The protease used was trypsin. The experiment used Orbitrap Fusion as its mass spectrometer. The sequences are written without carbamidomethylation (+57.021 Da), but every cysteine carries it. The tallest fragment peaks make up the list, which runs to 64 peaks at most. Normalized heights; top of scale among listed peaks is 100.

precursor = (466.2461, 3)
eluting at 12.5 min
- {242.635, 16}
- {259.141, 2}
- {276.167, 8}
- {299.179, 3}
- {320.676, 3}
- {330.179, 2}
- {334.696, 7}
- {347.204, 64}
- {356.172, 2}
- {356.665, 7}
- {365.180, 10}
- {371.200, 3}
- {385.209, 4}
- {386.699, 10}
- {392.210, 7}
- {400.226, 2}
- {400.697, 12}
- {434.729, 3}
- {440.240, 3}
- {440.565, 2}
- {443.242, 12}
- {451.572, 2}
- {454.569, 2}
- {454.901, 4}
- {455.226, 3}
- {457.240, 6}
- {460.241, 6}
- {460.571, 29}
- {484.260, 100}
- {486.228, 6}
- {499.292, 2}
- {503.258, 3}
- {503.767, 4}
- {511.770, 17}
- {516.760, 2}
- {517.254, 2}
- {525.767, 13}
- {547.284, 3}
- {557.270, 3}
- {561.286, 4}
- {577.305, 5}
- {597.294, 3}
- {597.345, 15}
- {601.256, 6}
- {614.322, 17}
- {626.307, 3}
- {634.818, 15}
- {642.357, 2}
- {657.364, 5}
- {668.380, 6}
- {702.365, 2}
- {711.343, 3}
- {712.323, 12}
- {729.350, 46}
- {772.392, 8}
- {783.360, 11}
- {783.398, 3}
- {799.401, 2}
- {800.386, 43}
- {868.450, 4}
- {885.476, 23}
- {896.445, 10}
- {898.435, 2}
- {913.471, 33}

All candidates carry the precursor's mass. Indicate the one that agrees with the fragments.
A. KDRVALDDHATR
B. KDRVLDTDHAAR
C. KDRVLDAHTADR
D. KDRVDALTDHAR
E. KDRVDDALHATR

E, i.e. KDRVDDALHATR.

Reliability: 0.99
Fragment matches:
y(4)++	242.635
y(2)-NH3	259.141
y(2)	276.167
y(5)++	299.179
y(3)-NH3	330.179
y(6)++	334.696
y(3)	347.204
b(6)-H2O++	356.172
b(6)-NH3++	356.665
b(6)++	365.180
int(DRV)	371.200
y(10)+++	385.209
y(7)++	392.210
b(3)	400.226
b(7)++	400.697
b(8)++	457.240
p-H2O+++	460.241
p-NH3+++	460.571
y(4)	484.260
int(DRVD)	486.228
b(4)	499.292
b(9)-H2O++	516.760
b(9)-NH3++	517.254
b(9)++	525.767
b(10)++	561.286
y(10)++	577.305
b(5)-NH3	597.294
y(5)	597.345
b(5)	614.322
y(11)-NH3++	626.307
y(11)++	634.818
y(6)	668.380
b(6)-H2O	711.343
b(6)-NH3	712.323
b(6)	729.350
a(7)	772.392
b(7)-NH3	783.360
y(7)	783.398
b(7)	800.386
a(8)	885.476
b(8)-NH3	896.445
y(8)	898.435
b(8)	913.471